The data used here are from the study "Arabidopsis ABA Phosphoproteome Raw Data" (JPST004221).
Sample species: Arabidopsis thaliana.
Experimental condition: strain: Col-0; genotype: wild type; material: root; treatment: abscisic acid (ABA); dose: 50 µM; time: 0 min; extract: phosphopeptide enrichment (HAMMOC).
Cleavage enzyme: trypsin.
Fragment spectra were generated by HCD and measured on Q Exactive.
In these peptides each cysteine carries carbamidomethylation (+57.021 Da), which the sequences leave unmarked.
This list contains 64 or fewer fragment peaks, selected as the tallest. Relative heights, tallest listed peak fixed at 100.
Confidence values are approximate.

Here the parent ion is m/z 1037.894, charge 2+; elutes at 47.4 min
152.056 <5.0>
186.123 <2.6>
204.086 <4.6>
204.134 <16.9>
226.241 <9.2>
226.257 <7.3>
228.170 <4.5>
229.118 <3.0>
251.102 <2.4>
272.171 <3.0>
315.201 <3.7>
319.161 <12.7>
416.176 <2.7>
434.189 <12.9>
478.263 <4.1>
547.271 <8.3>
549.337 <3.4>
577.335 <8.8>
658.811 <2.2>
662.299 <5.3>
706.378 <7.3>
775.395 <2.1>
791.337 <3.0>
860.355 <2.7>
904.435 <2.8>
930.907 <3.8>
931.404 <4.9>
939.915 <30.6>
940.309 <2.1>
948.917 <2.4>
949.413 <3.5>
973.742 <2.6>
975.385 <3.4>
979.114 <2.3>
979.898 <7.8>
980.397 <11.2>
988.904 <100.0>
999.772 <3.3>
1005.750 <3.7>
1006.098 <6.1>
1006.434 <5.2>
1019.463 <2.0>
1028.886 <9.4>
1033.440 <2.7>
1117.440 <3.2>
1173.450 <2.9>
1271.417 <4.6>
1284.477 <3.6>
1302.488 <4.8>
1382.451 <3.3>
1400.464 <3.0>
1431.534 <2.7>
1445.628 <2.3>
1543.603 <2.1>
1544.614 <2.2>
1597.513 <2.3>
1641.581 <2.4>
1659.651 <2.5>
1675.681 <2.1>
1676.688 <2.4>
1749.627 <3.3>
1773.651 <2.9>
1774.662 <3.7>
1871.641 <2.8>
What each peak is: 988.904 prec-98(2+), 204.134 y2, 434.189 y4, 319.161 y3, 1028.886 prec-18(2+), 577.335 b5, 547.271 y5, 706.378 b6, 662.299 y6, 1271.417 y11-98, 228.170 b2, 478.263 b4, 1774.662 b15-98 isotope, 315.201 b3, 549.337 a5, 975.385 y9-98, 1749.627 y15-98, 1117.440 b9, 1400.464 y12-98, 229.118 internal VE, 791.337 y7, 1773.651 b15-98, 1871.641 b15, 904.435 b8-98, 860.355 y8-98, 416.176 y4-18, 186.123 y2-18, 251.102 internal SY, 1641.581 b13, 1597.513 y13, 1544.614 b13-98 isotope, 775.395 b7-98, 1543.603 b13-98, 1019.463 b9-98
Candidates:
#1 KVSYVES(ph)EDS(ph)EDIDDGK [0.99]
Modifications: phosphorylation on S7 and phosphorylation on S10
Molecular formula: C79H125N19O42P2
Calculated mass: 2073.7705 Da
Matched intensity: 63%
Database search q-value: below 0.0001
Order not shown by the fragments: K1-V2, S7-D9, G16-K17